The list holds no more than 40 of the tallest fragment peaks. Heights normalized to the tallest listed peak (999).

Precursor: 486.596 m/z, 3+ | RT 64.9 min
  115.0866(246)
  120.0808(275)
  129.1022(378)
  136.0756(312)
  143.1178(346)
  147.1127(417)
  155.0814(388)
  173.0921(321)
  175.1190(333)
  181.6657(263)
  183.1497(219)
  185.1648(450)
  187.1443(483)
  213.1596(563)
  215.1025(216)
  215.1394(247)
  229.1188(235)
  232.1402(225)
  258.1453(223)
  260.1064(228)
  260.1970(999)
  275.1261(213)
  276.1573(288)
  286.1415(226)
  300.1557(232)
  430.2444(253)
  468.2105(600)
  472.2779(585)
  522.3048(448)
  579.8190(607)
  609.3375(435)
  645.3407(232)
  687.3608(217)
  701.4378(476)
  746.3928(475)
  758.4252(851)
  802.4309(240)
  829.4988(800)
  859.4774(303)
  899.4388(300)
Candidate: EAVDAILHHPDIK
Chance of being right: 0.99
Modifications: none | Elemental formula: C65H104N18O20 | Theoretical neutral mass: 1456.7674 Da | Share of listed intensity explained: 41% | Cleavages seen: 8 of 12 | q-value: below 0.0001 | From protein: methylmalonate-semialdehyde dehydrogenase (CoA acylating) (mmsA, O53816) | Residues: 208-220 | Observed mass: 1456.766 Da | Stretches of unproven order: E1-V3, A5-I6, P10-D11
Fragment annotation:
ion	m/z
y1-H2O	129.10
y1	147.11
a2	173.09
y2	260.20
AVD internal	286.14
b3	300.16
y7 2+	430.24
b5-H2O	468.21
y4	472.28
y9 2+	522.30
y10 2+	579.82
y5	609.34
y6	746.39
y7	859.48

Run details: Source organism: Mycobacterium tuberculosis H37Rv. The proteins had been digested by trypsin. The peptides were measured on Orbitrap Eclipse.